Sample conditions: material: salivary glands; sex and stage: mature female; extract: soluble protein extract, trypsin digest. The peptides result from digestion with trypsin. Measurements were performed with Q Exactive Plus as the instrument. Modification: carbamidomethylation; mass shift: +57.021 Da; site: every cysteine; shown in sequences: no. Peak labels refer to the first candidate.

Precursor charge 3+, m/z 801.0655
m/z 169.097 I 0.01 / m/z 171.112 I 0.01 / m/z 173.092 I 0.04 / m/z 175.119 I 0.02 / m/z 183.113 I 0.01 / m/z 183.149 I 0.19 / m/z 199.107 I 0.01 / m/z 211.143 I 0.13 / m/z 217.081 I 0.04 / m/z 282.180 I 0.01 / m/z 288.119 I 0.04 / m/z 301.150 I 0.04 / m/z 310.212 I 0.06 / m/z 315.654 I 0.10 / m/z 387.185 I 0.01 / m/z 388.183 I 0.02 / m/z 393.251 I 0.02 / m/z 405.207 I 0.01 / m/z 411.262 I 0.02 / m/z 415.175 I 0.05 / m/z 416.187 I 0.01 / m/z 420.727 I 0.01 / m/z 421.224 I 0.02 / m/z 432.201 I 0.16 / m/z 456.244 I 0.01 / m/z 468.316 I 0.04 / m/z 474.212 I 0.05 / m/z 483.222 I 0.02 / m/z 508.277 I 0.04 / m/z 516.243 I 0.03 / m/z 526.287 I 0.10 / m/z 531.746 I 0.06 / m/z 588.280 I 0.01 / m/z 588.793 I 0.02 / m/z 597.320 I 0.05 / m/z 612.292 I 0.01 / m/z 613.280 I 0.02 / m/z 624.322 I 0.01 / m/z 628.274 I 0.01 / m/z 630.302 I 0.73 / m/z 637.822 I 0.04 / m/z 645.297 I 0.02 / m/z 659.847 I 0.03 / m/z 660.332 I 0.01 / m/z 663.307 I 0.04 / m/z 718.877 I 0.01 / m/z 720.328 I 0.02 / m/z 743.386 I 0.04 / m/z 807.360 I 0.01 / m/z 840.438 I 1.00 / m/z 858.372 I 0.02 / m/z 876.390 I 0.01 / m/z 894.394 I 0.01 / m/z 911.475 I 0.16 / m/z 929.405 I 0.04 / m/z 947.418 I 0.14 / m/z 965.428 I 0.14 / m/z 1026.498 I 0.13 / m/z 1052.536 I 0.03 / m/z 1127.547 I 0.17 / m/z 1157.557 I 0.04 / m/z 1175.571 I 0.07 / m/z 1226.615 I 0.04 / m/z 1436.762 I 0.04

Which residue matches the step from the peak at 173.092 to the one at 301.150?
They sit 128.058 apart, and that matches glutamine (Q) (residue mass 128.059).

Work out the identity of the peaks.
175.12  y1 +R
432.20  y3 +PC
630.30  y5 +PT
315.65  y5++
743.39  y6 +I
840.44  y7 +P
420.73  y7++
911.48  y8 +A
456.24  y8++
1026.50  y9 +D
1127.55  y10 +T
1226.62  y11 +V
1436.76  y13 +PL
718.88  y13++
173.09  b2 +TA
301.15  b3 +Q
388.18  b4 +S
516.24  b5 +Q
663.31  b6 +F
720.33  b7 +G
807.36  b8 +S
894.39  b9 +S
965.43  b10 +A
1175.57  b12 +PL
415.18  y3-NH3
612.29  y5-H2O
613.28  y5-NH3
645.30  b6-H2O
876.39  b9-H2O
947.42  b10-H2O
1157.56  b12-H2O
169.10  int. AP
171.11  int. PT-CO
183.15  int. PL-CO
199.11  int. PT
211.14  int. PL
217.08  int. TD
282.18  int. APL
288.12  int. TDA
310.21  int. PLV
387.19  int. VTDA
411.26  int. PLVT
526.29  int. PLVTD
597.32  int. PLVTDA

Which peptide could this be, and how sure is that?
{"TAQSQFGSSAPLVTDAPIPTPCR": "99%"}

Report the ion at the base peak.
m/z 840.438 is assigned as y7, that is, the last 7 residues (PIPTPCR), charge 1+.